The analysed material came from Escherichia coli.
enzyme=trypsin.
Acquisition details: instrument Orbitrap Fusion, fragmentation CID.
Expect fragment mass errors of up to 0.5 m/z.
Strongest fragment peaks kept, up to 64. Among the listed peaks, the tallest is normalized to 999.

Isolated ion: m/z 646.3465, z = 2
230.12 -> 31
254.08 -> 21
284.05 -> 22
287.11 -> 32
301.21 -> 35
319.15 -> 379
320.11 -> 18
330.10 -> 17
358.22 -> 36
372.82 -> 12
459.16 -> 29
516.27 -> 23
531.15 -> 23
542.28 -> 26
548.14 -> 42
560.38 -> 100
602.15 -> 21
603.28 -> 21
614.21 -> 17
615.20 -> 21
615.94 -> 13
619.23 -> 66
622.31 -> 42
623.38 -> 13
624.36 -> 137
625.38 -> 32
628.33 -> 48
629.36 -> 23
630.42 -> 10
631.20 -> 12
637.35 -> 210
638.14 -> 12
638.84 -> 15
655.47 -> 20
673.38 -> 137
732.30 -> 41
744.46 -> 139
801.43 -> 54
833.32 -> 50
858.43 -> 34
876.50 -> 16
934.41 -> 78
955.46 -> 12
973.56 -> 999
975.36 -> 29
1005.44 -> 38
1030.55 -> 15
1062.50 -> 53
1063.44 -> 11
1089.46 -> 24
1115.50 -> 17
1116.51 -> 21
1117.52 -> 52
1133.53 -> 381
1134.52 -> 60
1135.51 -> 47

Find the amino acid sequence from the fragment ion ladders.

A neutral mass of 1290.678 Da follows from the precursor at m/z 646.3465 with charge 2+.

We read the y series from the C-terminus, starting from water plus a proton (19.018):
y? 319.15: +300.13 = possibly H + Y, or N + W
y? 548.14: +228.99 = possibly D + N, or Q + T
y? 619.23: +71.09 = A
y? 732.30: +113.07 = L/I
y? 833.32: +101.02 = T
y? 934.41: +101.09 = T
y? 1005.44: +71.03 = A
Remainder from the last y ion to MH+: 286.25 = G with the terminal +229.16

The b-ion series, read from the N-terminus, with a start of 1.007 (one proton):
b1 287.11: +286.10 = G with the terminal +229.16
b2 358.22: +71.11 = A
b3 459.16: +100.94 = T
b4 560.38: +101.22 = T
b5 673.38: +113.00 = L/I
b6 744.46: +71.08 = A
b7 801.43: +56.97 = G
b8 858.43: +57.00 = G
b9 973.56: +115.13 = D
b10 1030.55: +56.99 = G
b11 1117.52: +86.97 = S
Last b ion to MH+ minus water: 156.16 = R

So the match is [+229.1629]-GATTIAGGDGSR, and its mass works out to 1290.673 Da. The mass differences alone cannot distinguish L from I.

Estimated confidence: 99%
Fragment assignments: b9 = 973.56, y3 = 319.15, prec-H2O^2 = 637.35, b6 = 744.46, b5 = 673.38, b4 = 560.38, y10 = 934.41, y7 = 619.23, b7 = 801.43, b11 = 1117.52, y9 = 833.32, y6 = 548.14, y8 = 732.30, y11 = 1005.44, b2 = 358.22, b8 = 858.43, b1 = 287.11, b3 = 459.16, b4-H2O = 542.28, y6-NH3 = 531.15, y7-NH3 = 602.15, b5-H2O = 655.47, b10 = 1030.55, b9-H2O = 955.46